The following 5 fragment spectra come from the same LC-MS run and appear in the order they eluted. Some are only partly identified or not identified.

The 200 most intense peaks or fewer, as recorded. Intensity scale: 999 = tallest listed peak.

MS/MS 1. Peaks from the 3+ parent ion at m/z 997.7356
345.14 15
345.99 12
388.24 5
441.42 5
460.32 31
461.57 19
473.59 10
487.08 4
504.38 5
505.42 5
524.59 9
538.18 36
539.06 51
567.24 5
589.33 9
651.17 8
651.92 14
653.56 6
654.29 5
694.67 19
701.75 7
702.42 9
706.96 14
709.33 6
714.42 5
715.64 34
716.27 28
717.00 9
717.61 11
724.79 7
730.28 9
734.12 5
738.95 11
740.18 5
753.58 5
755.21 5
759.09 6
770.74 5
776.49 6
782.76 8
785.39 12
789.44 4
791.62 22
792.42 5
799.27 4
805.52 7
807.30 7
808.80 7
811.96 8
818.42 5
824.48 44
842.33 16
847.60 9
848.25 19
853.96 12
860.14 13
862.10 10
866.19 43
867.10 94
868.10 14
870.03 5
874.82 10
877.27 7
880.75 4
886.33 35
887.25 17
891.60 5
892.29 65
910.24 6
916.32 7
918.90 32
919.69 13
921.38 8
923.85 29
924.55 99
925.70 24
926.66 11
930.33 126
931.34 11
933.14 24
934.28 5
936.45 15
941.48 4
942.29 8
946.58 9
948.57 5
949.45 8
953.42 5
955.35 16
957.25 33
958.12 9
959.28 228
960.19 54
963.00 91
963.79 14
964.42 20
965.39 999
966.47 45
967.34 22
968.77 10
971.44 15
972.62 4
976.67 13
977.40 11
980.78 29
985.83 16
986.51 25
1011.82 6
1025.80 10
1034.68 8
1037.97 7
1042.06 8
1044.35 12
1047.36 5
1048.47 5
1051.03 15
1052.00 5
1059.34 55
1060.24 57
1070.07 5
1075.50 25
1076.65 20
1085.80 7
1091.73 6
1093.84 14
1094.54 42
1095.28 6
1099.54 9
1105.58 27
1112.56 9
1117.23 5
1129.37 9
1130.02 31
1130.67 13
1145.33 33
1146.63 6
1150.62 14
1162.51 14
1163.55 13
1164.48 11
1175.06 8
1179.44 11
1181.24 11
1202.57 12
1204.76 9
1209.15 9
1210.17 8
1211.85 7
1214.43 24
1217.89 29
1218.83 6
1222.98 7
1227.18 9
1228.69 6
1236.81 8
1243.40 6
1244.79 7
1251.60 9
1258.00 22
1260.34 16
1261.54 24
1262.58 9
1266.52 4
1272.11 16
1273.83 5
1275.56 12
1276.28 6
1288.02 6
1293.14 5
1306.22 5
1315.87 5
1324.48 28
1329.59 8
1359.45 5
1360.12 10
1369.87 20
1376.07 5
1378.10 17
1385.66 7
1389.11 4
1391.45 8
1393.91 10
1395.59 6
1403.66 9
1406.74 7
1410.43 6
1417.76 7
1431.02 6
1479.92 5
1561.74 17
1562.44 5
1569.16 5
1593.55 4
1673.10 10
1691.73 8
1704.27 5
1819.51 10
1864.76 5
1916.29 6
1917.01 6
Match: [TMT6plex]-DDEK[TMT6plex]EPEEGEDDRDSANGEDDS[Phospho]
Posterior probability: 45%
Other possibilities: [TMT6plex]-DDEK[TMT6plex]EPEEGEDDRDS[Phospho]ANGEDDS 40%
Protein match: Heterogeneous nuclear ribonucleoproteins C1/C2 (Hnrnpc, Q9Z204)
What each peak is (top candidate): 460.32 b2 | 716.27 y6 | 923.85 b12^2 | 930.33 b21-H2O^3 | 959.28 y17^2 | 965.39 parent-H3PO4^3 | 1059.34 b14^2 | 1075.50 b5 | 1076.65 b5+i | 1145.33 y10 | 1217.89 y20-H3PO4^2 | 1324.48 y21^2

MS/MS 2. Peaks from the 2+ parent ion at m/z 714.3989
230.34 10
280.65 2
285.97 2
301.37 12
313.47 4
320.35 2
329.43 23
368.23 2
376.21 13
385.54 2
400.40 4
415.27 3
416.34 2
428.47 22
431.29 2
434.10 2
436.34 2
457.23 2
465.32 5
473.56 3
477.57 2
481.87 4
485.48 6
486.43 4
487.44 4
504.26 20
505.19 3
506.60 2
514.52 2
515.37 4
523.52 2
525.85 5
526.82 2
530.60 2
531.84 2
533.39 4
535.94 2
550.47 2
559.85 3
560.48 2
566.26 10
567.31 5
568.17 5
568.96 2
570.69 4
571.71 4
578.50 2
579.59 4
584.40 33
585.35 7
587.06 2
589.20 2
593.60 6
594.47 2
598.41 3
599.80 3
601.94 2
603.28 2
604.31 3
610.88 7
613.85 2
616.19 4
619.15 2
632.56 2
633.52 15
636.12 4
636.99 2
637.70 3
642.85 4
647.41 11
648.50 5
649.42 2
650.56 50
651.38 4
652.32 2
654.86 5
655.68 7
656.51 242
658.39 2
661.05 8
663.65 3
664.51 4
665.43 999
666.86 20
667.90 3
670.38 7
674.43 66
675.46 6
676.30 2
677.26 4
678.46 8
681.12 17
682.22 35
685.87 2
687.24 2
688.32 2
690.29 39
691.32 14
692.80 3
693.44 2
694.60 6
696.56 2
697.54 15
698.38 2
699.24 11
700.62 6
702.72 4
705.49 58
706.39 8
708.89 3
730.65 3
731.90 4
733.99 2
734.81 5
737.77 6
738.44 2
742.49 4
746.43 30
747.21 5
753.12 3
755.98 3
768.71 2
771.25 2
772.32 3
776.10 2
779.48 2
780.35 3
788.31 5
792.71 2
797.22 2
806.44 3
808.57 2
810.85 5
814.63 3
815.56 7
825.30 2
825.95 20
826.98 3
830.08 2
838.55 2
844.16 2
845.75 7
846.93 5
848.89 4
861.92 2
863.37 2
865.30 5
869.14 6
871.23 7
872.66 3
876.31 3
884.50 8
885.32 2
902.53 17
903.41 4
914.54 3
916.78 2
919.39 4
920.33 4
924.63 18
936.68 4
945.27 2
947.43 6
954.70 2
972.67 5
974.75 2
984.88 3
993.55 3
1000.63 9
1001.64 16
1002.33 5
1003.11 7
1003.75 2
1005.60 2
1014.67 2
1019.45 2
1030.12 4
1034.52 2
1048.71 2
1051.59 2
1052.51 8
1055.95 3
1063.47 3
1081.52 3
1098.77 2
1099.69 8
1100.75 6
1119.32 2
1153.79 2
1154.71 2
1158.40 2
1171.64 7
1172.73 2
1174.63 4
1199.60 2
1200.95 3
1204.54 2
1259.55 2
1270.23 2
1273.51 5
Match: [TMT6plex]-VVSS[Phospho]IEQK[TMT6plex]
Posterior probability: 50%
Other possibilities: [TMT6plex]-VVS[Phospho]SIEQK[TMT6plex] 50%
What each peak is (top candidate): 329.43 b1 | 428.47 b2 | 584.40 b4-H3PO4 | 585.35 b4-H3PO4+i | 665.43 parent-H3PO4^2 | 682.22 b4 | 705.49 parent-H2O^2 | 746.43 y4

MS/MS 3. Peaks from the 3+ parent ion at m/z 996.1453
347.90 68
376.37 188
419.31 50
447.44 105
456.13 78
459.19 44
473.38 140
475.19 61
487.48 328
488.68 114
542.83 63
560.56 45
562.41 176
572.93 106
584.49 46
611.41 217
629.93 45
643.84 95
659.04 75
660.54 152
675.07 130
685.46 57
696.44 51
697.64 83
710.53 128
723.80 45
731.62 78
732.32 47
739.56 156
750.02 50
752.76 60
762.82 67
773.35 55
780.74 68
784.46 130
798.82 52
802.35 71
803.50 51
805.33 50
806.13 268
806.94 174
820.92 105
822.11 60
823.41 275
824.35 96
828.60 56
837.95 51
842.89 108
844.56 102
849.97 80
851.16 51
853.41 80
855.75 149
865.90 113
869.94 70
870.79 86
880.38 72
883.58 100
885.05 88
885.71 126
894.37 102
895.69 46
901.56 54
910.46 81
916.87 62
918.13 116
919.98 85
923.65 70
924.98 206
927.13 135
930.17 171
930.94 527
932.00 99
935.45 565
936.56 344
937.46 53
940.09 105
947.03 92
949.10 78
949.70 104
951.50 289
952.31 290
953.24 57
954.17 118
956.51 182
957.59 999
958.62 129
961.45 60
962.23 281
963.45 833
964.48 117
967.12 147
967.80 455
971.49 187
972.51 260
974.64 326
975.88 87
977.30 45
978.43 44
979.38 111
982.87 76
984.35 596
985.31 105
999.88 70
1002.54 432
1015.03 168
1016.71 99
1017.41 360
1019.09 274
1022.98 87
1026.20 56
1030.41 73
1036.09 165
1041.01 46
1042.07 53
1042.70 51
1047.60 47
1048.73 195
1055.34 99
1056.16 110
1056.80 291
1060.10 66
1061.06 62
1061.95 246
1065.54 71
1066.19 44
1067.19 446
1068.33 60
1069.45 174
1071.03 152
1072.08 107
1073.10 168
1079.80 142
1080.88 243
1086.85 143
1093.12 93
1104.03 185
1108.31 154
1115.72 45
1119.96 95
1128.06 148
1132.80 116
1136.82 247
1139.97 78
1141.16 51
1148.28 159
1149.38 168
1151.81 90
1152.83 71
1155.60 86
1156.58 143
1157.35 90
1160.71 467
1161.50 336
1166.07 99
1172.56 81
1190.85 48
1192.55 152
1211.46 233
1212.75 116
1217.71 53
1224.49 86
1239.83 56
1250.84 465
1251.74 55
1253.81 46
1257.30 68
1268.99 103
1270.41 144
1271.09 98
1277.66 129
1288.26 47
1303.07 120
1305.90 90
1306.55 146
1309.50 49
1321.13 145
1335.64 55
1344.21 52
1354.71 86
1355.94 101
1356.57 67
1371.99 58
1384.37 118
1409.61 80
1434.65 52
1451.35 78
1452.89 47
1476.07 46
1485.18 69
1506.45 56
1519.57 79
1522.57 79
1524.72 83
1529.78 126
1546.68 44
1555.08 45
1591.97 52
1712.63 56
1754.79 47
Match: [TMT6plex]-GSLPPAALES[Phospho]SDSTNTTIEDEDAK[TMT6plex]
Posterior probability: 45%
Other possibilities: [TMT6plex]-GSLPPAALESS[Phospho]DSTNTTIEDEDAK[TMT6plex] 20%; [TMT6plex]-GSLPPAALESSDS[Phospho]TNTTIEDEDAK[TMT6plex] 15%; [TMT6plex]-GSLPPAALESSDST[Phospho]NTTIEDEDAK[TMT6plex] 5%; something unlisted 15%
Protein match: calcium/calmodulin-dependent protein kinase (Camk2b, Q5SVI1)
What each peak is (top candidate): 376.37 y1 | 447.44 y2 | 487.48 b3 | 562.41 y3 | 584.49 b4 | 823.41 b7 | 824.35 b7+i | 935.45 y6 | 963.45 parent-H3PO4^3 | 1042.07 b19-H3PO4^2 | 1047.60 b9-H2O | 1048.73 y7 | 1065.54 b9 | 1250.84 y21^2 or y9 | 1434.65 b12 | 1754.79 y14

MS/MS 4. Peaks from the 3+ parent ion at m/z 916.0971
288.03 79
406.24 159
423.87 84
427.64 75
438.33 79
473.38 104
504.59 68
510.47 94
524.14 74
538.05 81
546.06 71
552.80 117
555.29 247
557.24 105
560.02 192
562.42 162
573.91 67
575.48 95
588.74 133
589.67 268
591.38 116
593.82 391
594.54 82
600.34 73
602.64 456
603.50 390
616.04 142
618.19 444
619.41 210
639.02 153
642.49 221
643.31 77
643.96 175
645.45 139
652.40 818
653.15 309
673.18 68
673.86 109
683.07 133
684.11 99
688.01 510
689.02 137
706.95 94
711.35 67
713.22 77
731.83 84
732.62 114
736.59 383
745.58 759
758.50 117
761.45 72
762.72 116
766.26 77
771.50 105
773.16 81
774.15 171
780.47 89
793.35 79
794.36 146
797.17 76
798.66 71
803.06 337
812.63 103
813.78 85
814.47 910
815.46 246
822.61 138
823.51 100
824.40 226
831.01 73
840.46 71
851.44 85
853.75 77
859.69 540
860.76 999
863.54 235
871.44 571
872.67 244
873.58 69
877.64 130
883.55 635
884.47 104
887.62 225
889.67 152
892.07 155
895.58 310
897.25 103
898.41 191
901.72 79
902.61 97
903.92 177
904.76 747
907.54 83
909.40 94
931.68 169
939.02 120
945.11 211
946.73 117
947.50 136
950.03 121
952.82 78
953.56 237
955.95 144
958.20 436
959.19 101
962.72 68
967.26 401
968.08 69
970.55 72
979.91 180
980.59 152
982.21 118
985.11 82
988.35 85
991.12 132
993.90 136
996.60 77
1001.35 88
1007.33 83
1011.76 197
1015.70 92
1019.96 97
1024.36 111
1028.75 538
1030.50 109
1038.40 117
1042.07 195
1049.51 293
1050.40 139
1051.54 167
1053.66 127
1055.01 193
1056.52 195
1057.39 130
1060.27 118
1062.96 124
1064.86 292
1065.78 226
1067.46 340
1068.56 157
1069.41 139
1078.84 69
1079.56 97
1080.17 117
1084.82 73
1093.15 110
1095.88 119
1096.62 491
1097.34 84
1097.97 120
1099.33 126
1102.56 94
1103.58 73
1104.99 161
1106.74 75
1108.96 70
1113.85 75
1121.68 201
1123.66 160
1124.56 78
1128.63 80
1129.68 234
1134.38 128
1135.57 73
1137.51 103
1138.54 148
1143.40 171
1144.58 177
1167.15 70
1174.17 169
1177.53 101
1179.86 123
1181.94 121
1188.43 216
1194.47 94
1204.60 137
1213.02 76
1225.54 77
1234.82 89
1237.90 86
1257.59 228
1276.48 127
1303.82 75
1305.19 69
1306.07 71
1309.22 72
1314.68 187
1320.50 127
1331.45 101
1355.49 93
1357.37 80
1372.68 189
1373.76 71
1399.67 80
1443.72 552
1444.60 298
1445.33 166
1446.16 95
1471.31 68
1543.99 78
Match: [TMT6plex]-LC[Carbamidomethyl]DFGSASHVADNDITPY[Phospho]LVSR
Posterior probability: 85%
Other possibilities: [TMT6plex]-LC[Carbamidomethyl]DFGSASHVADNDITPYLVS[Phospho]R 10%
Cleavages seen: 12 of 21
What each peak is (top candidate): 600.34 b3-H2O | 618.19 b3 | 652.40 b10^2 | 688.01 b11^2 | 736.59 b12-H2O^2 | 745.58 b12^2 | 814.47 y6 | 815.46 y6+i | 840.46 y14^2 | 909.40 b6 | 958.20 b16-H2O^2 | 967.26 b16^2 | 980.59 b7 | 1015.70 b17^2 | 1028.75 y8 | 1067.46 b8 | 1068.56 b8+i | 1143.40 y9 | 1204.60 b9 | 1257.59 y10 | 1303.82 b10 | 1372.68 y11 | 1373.76 y11+i | 1443.72 y12 | 1444.60 y12+i

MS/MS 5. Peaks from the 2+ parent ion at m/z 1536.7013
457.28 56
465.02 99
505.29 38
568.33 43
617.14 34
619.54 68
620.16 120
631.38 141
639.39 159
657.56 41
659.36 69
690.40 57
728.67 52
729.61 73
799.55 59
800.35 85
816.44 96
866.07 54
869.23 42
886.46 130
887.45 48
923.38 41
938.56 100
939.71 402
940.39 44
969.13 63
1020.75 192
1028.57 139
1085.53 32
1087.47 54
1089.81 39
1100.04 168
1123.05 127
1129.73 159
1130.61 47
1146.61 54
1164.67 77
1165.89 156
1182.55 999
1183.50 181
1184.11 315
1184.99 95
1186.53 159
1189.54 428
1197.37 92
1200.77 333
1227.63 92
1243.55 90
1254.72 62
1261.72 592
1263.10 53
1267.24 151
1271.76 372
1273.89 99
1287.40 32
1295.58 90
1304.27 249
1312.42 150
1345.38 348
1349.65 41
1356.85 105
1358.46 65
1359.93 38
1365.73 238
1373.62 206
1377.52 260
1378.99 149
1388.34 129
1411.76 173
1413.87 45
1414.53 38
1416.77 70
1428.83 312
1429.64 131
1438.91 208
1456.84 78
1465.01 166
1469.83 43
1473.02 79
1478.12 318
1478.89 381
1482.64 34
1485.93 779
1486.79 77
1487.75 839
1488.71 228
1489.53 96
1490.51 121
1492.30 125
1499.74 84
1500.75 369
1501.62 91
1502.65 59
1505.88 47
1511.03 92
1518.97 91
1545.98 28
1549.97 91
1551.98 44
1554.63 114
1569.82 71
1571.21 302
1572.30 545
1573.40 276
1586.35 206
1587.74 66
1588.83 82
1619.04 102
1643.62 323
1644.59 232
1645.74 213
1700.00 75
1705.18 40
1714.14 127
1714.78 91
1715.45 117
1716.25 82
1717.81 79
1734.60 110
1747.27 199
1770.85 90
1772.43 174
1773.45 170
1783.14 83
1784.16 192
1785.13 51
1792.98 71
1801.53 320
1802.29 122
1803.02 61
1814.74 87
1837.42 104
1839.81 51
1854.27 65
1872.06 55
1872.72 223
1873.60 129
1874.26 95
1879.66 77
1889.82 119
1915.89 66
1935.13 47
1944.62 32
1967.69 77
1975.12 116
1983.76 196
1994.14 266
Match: [Acetyl]-AASAAATAAASAATAASAASGS[Phospho]PGSGEGSAGGEK[TMT6plex]
Posterior probability: 85%
Other possibilities: something unlisted 15%
Cleavages seen: 19 of 33
Protein match: Transcription intermediary factor 1-beta (Trim28, Q62318)
What each peak is: 457.28 a6 | 505.29 y2 | 568.33 b7-H2O | 619.54 y4 | 639.39 b8-H2O | 657.56 b8 | 690.40 y5 | 799.55 b10 | 816.44 y7-H2O | 886.46 b11 | 887.45 b11+i | 1020.75 y9 | 1028.57 b13 | 1129.73 b14 | 1130.61 b14+i | 1146.61 y11-H2O | 1164.67 y11 | 1182.55 b15-H2O | 1183.50 b15-H2O+i | 1200.77 b15 | 1243.55 a16 or y12-H2O | 1261.72 y12 | 1271.76 b16 | 1365.73 y30^2 | 1411.76 b18-H2O or y13-NH3 | 1428.83 y13 | 1482.64 b19-H2O | 1485.93 y14 | 1486.79 y14+i | 1487.75 parent-H3PO4^2 | 1500.75 b19 | 1501.62 b19+i | 1545.98 y16-H3PO4 | 1554.63 y15-H2O | 1569.82 b20-H2O | 1587.74 b20 | 1643.62 y16 | 1644.59 y16+i | 1714.78 y17 | 1801.53 y18 | 1872.72 y19 | 1873.60 y19+i

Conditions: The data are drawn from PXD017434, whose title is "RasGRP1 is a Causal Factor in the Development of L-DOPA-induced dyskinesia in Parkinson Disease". The specimen is from Mus musculus. Striatum lysed in RIPA, acetone precipitated, reduced/alkylated, trypsin digested, TMT labelled and pooled; phosphopeptides enriched with Fe-NTA; nanoLC on PepMap C18 (240 min gradient), Orbitrap Fusion SPS-MS3. Sample conditions: material: striatum; treatment: L-DOPA; extract: phosphopeptide enrichment (Fe-NTA). Proteolysis was carried out with trypsin. The peptide ions were fragmented by CID; the mass spectrometer was Orbitrap Fusion. Low-resolution MS/MS; allow 0.5 m/z on fragment masses.